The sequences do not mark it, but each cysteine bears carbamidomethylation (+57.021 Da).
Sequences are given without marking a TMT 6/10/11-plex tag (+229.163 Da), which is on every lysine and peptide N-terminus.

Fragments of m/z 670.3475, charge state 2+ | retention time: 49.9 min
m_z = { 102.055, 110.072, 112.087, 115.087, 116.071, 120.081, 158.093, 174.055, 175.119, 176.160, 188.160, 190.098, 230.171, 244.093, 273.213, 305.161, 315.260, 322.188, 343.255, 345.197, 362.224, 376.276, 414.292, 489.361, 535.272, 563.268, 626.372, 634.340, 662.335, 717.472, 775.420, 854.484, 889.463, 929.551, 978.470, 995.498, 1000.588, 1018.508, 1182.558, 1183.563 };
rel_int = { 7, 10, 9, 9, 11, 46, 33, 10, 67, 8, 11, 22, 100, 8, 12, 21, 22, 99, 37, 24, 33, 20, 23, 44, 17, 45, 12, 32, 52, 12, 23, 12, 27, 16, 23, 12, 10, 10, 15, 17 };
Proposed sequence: DW[+31.9898]VLNEFR
Conf.: 90%
Formula: C58[13C]4H91N14[15N]O18
Monoisotopic mass: 1338.6771 Da
Intensity explained: 64%
Source protein: Probable ATP-dependent RNA helicase DDX17 (Ddx17, Q501J6)
Location: 379-386
Taxon: Mus musculus
Interpreted peaks: intact tag at 230.171 | y2+ at 322.188 | y1+ at 175.119 | b3+ at 662.335 | Imm-F at 120.081 | b2+ at 563.268 | y1-NH3+ at 158.093 | a3+ at 634.340 | b5+ at 889.463 | b1+ at 345.197 | y7-NH3+ at 978.470 | b4+ at 775.420 | y2-NH3+ at 305.161 | a2+ at 535.272 | y7+ at 995.498 | b6+ at 1018.508 | Imm-R-NH3 at 112.087 | internal NE at 244.093 | Imm-E at 102.055

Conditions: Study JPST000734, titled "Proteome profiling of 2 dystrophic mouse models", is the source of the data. Species sampled: Mus musculus. Sample conditions: strain: C57BL/6 background; material: tibialis anterior muscle; health: mixed: healthy and Duchenne muscular dystrophy models; multiplexed genotypes: wild type, mdx, mdx52 (3 mice each); fraction: IEF fraction 33. The digest was prepared with trypsin. How were the spectra acquired? On Q Exactive, using HCD.